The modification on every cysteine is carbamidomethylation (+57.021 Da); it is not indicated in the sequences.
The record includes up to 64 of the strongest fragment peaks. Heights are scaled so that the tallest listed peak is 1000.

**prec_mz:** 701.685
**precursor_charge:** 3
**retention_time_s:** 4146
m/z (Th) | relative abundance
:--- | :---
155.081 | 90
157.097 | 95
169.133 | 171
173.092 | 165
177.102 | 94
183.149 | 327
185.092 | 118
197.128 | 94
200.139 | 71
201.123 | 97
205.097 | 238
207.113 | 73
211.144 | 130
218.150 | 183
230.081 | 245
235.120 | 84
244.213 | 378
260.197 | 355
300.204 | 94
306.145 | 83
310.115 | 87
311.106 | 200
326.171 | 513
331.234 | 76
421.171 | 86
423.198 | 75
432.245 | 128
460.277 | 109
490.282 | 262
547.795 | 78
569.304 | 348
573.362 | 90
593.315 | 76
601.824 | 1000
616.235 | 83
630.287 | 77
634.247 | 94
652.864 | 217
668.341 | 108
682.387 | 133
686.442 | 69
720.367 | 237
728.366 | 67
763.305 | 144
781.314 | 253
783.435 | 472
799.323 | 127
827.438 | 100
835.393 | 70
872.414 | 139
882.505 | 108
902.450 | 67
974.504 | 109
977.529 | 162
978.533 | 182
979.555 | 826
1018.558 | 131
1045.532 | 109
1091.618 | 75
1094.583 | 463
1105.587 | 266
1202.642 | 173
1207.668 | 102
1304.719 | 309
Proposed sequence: FGTDGSSFPIDPVTIHGDIK, probability 0.99
Mods: none | Molecular formula: C95H143N23O31 | Monoisotopic mass: 2102.0320 Da | Explained intensity: 53% | Cleavages seen: 13 of 19 | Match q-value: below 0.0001 | Taxon: Entamoeba histolytica | Measured neutral mass: 2102.033 Da
Assignments: 169.13 = int PV-CO | 177.10 = a2 | 183.15 = int PI-CO | 197.13 = int PV | 201.12 = int VT | 205.10 = b2 | 211.14 = int PI | 260.20 = y2 | 306.15 = b3 | 310.12 = int HGD | 326.17 = int PID | 421.17 = b4 | 423.20 = int IHGD | 432.25 = y4 | 490.28 = y9++ | 547.80 = y10++ | 569.30 = y5 | 634.25 = b7-H2O | 652.86 = y12++ | 682.39 = y6 | 781.31 = b8-H2O | 783.44 = y7 | 799.32 = b8 | 882.51 = y8 | 979.56 = y9 | 1094.58 = y10 | 1207.67 = y11 | 1304.72 = y12

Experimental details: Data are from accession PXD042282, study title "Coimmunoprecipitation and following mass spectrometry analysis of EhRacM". Sampled organism(s): Entamoeba histolytica HM-1:IMSS. Recorded for this sample: strain: HM-1:IMSS; material: trophozoites; genotype: empty vector (pEhEx-HA mock); treatment: DSP crosslinking; medium: BIS medium; extract: anti-HA co-immunoprecipitation eluate. Protease for the digest: trypsin. The experiment used Orbitrap Fusion Lumos as its mass spectrometer.